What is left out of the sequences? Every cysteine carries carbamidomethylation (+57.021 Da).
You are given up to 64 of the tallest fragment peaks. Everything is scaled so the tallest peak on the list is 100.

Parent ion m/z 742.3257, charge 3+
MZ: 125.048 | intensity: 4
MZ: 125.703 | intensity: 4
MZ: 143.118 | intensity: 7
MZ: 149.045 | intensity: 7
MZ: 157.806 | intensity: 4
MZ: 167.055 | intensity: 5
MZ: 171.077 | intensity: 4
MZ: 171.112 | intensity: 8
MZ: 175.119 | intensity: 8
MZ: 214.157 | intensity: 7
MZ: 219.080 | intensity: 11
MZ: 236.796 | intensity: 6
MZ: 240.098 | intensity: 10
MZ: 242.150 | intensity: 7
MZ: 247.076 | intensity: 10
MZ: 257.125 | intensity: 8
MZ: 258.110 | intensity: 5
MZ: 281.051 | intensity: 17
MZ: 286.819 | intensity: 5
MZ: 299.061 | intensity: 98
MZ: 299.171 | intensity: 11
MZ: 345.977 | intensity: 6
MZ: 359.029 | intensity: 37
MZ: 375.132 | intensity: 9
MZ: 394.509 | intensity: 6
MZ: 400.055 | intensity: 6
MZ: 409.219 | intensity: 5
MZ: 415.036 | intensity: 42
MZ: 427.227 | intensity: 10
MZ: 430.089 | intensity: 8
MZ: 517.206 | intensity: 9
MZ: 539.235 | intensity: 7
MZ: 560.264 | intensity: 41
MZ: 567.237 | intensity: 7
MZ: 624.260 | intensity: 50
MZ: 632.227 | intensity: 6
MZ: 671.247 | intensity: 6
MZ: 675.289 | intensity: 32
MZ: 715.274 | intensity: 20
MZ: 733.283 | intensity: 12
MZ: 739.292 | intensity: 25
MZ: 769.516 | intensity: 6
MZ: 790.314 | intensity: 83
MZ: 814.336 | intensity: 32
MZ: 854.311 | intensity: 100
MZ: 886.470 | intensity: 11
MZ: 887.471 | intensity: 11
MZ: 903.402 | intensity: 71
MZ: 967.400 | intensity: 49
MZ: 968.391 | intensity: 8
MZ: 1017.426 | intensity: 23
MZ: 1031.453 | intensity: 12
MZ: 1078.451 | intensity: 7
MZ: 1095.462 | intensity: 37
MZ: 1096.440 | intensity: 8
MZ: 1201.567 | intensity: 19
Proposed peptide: DMQQETVQGLQIDDGGGM[Oxidation]MR
Probability: 50%
Also possible: DMQQETVQGLQIDDGGGMM[Oxidation]R, 45%
The fragments leave the site open.
Protein: DNA damage-binding protein 1 (LOC113492460, A0A7E5VBV3)
Protein positions: 1099-1118
Taxon: Trichoplusia ni
Assigned peaks, assuming the first:
854.31 → y8
790.31 → y8-CH4SO
903.40 → y9-CH4SO
624.26 → y6
967.40 → y9
560.26 → y6-CH4SO
1095.46 → y10
675.29 → y7-CH4SO
814.34 → b7-H2O
739.29 → y7
1017.43 → b9
715.27 → b6-H2O
1201.57 → y12-CH4SO
1031.45 → y10-CH4SO
733.28 → b6
219.08 → a2
299.17 → internal QGL
247.08 → b2
427.23 → internal QGLQ
375.13 → b3
517.21 → internal MQQE
175.12 → y1
539.24 → y10-H2O 2+
567.24 → y5
632.23 → b5

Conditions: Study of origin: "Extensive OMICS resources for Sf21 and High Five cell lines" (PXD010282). The study covers Spodoptera frugiperda and Trichoplusia ni. Experimental condition: strain: High Five; material: cells; extract: tryptic peptides, high pH reversed-phase prefractionated; method: MaxQuant Andromeda peak list, HCD FTMS. Protease for the digest: trypsin. The peak lists were processed by MaxQuant, which moves fragments of known charge to their 1+ m/z.